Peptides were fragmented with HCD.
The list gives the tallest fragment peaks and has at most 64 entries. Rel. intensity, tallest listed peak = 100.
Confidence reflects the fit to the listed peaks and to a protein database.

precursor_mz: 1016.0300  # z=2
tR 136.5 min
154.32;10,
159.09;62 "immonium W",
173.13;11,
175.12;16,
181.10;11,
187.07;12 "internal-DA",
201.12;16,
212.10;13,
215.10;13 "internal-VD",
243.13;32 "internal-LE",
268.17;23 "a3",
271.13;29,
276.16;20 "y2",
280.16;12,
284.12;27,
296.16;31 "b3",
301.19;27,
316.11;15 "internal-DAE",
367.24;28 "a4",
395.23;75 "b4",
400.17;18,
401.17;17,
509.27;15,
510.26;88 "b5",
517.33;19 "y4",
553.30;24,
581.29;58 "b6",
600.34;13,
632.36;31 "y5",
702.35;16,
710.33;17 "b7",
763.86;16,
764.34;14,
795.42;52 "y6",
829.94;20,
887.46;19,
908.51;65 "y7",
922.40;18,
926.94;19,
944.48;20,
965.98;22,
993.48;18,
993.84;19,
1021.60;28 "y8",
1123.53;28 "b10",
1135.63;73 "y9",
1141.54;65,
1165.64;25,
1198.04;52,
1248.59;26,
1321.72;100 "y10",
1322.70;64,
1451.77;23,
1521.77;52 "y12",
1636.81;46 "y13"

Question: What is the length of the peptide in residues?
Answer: Length: 17 residues.

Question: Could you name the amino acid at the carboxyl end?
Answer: K (lysine).

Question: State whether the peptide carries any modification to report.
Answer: Yes. To report: cyclisation to pyroglutamate on the N-terminus.

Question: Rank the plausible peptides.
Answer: (-17.03)-QAIVDAEWNILYDKLEK, probability 0.99

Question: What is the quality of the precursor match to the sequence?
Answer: theoretical_mz=1016.0253; error=+4.6 ppm.